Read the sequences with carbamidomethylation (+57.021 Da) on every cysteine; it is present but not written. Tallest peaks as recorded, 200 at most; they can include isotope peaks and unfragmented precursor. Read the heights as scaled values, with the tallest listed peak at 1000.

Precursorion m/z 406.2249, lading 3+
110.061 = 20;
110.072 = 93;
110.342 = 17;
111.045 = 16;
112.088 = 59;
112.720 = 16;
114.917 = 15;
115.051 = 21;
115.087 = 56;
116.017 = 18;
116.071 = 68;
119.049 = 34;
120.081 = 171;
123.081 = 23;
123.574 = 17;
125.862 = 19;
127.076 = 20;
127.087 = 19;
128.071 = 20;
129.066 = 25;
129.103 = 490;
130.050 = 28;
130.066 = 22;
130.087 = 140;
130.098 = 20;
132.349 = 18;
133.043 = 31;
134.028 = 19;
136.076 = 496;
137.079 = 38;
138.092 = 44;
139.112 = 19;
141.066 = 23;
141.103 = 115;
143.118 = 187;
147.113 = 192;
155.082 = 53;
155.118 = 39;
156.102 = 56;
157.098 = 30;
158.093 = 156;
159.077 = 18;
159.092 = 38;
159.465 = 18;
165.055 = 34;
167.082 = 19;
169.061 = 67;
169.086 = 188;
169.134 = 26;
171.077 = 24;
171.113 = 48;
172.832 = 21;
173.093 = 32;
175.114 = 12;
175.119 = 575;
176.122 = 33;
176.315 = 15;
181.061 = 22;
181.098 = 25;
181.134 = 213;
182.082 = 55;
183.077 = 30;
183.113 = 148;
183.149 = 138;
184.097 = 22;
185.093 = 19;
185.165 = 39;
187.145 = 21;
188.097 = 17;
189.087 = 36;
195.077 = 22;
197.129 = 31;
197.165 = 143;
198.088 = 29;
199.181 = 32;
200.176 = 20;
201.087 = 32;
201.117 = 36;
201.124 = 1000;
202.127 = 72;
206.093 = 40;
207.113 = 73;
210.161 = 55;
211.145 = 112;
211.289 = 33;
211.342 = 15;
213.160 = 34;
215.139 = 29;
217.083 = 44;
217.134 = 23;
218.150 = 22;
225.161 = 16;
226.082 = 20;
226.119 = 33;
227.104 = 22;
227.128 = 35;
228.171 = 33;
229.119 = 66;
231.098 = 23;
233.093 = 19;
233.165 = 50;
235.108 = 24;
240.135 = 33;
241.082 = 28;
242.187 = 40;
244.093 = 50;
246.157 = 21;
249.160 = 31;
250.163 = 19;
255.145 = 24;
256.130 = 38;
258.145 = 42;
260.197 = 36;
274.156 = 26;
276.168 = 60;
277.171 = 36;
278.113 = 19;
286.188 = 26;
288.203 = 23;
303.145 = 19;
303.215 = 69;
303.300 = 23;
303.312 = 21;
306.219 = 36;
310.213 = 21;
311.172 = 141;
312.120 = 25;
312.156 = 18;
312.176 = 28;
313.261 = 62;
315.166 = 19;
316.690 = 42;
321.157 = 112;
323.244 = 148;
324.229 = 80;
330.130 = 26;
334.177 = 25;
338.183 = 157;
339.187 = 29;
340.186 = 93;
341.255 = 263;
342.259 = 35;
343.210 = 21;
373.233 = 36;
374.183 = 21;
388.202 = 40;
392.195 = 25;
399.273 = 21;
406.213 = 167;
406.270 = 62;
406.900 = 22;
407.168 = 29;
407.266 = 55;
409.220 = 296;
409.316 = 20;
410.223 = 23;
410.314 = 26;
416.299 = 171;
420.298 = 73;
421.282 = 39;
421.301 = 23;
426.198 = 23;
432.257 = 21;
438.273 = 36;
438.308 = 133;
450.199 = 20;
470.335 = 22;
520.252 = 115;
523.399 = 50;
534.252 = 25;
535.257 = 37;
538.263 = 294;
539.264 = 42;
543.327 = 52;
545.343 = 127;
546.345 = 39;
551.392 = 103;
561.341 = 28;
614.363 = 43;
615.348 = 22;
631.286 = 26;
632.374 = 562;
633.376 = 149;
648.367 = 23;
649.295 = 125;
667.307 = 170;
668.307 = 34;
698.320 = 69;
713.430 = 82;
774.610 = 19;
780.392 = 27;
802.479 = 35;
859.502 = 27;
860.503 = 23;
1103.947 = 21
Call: DLEGGISELKR, very high
Mods: none; Mass error: +5.7 ppm; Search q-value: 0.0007; Organism: Mus musculus; Neutral mass: 1215.653 Da; Order not shown by the fragments: D1-L2
Matched peaks: 112.088 -> imm R-NH3, 158.093 -> y1-NH3, 175.119 -> y1, 176.122 -> y1 isotope, 201.124 -> a2, 202.127 -> a2 isotope, 226.082 -> int. EGG-H2O, 229.119 -> b2, 240.135 -> int. GIS-H2O, 244.093 -> int. EGG, 258.145 -> int. GIS, 286.188 -> y2-NH3, 303.215 -> y2, 315.166 -> int. GGIS, 316.690 -> y5++, 373.233 -> y6++, 399.273 -> y3-NH3, 416.299 -> y3, 545.343 -> y4, 546.345 -> y4 isotope, 614.363 -> y5-H2O, 615.348 -> y5-NH3, 632.374 -> y5, 633.376 -> y5 isotope, 802.479 -> y7, 859.502 -> y8, 860.503 -> y8 isotope
Likely also present: KVLPLEEAYR/3 at m/z 406.57, with 228.171 -> b2, 338.183 -> y2, 341.255 -> b3, 409.220 -> y3, 438.308 -> b4, 538.263 -> y4, 551.392 -> b5, 667.307 -> y5, 780.392 -> y6

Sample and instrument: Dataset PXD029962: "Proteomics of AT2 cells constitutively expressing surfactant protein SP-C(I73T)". Organism of origin: Mus musculus. Proteomic comparison of isolated lung alveolar type 2 cells from postnatal day 21 mice. Mice carry the surfactant protein C I73T knock-in mutation, with or without AT2-specific Emc3 deletion, and are compared with controls. The aim is to see how Emc3 loss changes the proteome altered by the mutation. Sample conditions: strain: C57BL/6J; material: isolated lung alveolar type 2 cells; genotype: wild type (WT/CreERT). Cleaved with trypsin. How were the spectra acquired? On Q Exactive HF, using HCD.